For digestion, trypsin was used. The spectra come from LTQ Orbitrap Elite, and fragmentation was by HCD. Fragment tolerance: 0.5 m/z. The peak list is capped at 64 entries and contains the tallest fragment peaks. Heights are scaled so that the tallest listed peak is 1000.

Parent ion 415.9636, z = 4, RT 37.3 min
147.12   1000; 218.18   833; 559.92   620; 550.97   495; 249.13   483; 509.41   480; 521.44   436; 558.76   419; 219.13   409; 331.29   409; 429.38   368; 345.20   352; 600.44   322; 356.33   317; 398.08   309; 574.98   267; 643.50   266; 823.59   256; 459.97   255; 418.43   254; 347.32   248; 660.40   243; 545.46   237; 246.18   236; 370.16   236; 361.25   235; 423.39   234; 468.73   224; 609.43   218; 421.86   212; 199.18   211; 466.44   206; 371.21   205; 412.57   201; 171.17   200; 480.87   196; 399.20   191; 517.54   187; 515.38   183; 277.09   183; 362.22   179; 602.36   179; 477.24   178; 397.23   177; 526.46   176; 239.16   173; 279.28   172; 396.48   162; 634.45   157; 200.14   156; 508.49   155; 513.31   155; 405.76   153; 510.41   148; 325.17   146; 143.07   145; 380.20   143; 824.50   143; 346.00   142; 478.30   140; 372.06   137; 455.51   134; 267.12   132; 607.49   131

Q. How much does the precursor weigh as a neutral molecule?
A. 1659.825 Da. Working: subtract the proton mass 1.00728 from the m/z, then multiply by 4.

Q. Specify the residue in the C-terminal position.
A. K = lysine.

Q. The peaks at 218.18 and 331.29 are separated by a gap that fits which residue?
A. A gap of 113.11 fits leucine or isoleucine (L/I), residue mass 113.08.

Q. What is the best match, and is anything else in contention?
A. VFEHTSHYDTLIAK
Conf.: 0.99
Other candidates: none found

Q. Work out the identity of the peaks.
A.
147.12 → y1
218.18 → y2
331.29 → y3
429.38 → y11^3+
480.87 → y8^2+
513.31 → b4
521.44 → y13^3+
545.46 → y5
558.76 → b9^2+
574.98 → y10^2+
600.44 → b10-H2O^2+
609.43 → b10^2+
660.40 → y6

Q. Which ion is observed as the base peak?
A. The identity of the m/z 147.12 peak is y1: the last residue (K), charge 1+.

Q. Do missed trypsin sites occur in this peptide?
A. Missed cleavages: none.

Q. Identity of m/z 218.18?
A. m/z 218.18 = y2; the last 2 residues (AK), charge 1+.